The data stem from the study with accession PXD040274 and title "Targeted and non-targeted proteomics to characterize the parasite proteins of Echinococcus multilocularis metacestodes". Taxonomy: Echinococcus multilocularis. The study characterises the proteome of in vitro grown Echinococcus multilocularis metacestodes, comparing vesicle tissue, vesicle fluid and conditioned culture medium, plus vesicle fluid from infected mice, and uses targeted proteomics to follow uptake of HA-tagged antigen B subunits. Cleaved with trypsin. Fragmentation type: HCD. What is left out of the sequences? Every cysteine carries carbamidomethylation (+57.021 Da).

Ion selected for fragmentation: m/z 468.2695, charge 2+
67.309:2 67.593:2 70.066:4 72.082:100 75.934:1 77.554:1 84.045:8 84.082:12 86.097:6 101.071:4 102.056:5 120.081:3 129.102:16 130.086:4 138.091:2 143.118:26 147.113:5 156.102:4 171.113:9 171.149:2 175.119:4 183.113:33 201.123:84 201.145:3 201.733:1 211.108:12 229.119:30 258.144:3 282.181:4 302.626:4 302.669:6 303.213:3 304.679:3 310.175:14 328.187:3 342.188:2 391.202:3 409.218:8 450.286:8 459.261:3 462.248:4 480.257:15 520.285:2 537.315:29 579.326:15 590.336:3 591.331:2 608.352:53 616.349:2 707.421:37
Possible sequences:
* EVVASFRK: high
Elemental formula: C42H70N12O12
Monoisotopic mass: 934.5236 Da
Matched intensity: 79%
Cleavages seen: 6 of 7
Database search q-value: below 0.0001
Source protein: Citrate synthase (EmuJ_001028500, A0A068YK77)
Labelled peaks:
V immonium: 72.082
E-H2O immonium: 84.045
K-NH3 immonium: 84.082
a_1: 102.056
F immonium: 120.081
y_1-H2O: 129.102
y_1-NH3: 130.086
internal VA-CO: 143.118
y_1: 147.113
internal VA: 171.113
a_2: 201.123
b_2-H2O: 211.108
b_2: 229.119
internal VAS: 258.144
y_2: 303.213
y_5²⁺: 304.679
b_3-H2O: 310.175
b_3: 328.187
y_3: 450.286
precursor-H2O²⁺: 459.261
internal ASFR: 462.248
y_4-NH3: 520.285
y_4: 537.315
y_5-H2O: 590.336
y_5-NH3: 591.331
y_5: 608.352
y_6: 707.421